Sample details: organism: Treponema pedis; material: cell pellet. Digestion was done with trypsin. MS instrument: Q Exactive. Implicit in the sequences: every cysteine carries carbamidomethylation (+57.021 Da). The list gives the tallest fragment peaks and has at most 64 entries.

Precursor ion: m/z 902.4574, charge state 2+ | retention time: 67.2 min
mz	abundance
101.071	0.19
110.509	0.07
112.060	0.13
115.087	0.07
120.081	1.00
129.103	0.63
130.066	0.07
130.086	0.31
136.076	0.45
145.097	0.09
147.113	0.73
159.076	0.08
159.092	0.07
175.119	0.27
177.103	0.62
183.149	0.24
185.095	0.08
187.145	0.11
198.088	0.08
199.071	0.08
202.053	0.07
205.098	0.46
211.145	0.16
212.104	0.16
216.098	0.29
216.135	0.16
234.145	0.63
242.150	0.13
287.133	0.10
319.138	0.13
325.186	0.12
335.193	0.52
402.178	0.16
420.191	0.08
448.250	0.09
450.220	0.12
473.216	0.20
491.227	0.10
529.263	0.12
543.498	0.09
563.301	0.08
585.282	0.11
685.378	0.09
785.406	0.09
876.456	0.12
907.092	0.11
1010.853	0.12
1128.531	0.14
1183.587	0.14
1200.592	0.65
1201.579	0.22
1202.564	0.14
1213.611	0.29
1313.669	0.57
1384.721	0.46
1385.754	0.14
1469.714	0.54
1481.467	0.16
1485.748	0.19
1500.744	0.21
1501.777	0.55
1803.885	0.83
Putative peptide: none found